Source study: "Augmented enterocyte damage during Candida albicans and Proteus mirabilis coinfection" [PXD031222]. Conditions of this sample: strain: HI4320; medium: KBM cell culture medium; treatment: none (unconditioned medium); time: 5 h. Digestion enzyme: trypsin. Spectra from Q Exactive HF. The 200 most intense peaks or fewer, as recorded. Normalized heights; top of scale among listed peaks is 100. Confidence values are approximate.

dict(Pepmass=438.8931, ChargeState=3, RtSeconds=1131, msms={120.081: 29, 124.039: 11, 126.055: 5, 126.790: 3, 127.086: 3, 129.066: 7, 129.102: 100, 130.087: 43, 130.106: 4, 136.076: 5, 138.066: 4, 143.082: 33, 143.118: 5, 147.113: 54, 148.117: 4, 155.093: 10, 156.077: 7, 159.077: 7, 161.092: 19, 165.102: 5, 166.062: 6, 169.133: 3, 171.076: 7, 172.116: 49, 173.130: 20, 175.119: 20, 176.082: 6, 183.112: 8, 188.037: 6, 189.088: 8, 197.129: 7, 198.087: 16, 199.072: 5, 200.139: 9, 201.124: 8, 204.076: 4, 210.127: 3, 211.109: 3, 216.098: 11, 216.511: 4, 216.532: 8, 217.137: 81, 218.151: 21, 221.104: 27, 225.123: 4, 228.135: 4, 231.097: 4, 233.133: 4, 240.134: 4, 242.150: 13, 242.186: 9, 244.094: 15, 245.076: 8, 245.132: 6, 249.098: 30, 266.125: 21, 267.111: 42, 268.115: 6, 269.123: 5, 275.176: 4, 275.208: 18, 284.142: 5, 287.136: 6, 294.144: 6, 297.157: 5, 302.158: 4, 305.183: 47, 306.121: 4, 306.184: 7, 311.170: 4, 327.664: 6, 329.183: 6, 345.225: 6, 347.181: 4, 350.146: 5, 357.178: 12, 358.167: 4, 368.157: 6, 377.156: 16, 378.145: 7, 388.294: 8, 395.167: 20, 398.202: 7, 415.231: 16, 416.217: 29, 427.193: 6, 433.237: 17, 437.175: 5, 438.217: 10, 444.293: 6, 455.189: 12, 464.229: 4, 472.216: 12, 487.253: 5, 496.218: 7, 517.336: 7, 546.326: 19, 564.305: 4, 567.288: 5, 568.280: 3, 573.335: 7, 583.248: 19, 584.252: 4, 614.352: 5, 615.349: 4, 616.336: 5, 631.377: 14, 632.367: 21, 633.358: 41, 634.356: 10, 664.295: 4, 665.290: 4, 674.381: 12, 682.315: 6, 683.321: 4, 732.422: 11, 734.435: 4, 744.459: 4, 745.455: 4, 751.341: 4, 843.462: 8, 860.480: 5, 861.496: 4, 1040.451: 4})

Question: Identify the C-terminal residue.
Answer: Lysine, symbol K.

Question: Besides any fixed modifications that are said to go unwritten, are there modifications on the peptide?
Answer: No reportable modification.

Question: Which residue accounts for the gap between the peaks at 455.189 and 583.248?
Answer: The peaks are 128.059 apart, matching glutamine (Q) with residue mass 128.059.

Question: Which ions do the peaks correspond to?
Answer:
y1: 147.113
y2: 218.151
y3: 305.183
y4: 433.237
y5: 546.326
y6: 633.358
y7: 732.422
y8: 860.480
b2: 189.088
b4: 455.189
b5: 583.248
b6: 682.315
y1-H2O: 129.102
y1-NH3: 130.087
y2-H2O: 200.139
y2-NH3: 201.124
y4-H2O: 415.231
y4-NH3: 416.217
y6-NH3: 616.336
y8-NH3: 843.462
b2-H2O: 171.076
b4-H2O: 437.175
b6-NH3: 665.290
b7-H2O: 751.341
a2: 161.092
a4: 427.193
int. QSA-H2O: 269.123
int. QSA: 287.136
int. SLQ-H2O: 311.170
int. SLQ: 329.183
int. TEH-H2O: 350.146
int. TEH: 368.157
int. EHQ-H2O: 377.156
int. EHQ: 395.167
int. TEHQ: 496.218
y1-H2O+i: 130.106
y1+i: 148.117
y3+i: 306.184
b5+i: 584.252
y6+i: 634.356
b6+i: 683.321

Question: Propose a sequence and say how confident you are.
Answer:
- STEHQVSLQSAK: 0.99
Probable second peptide in the scan: MINEIKK, charge 2, m/z 438.25; its peaks: b2 245.132, y2 275.208, y3 388.294, y4 517.336, y5 631.377, y6 744.459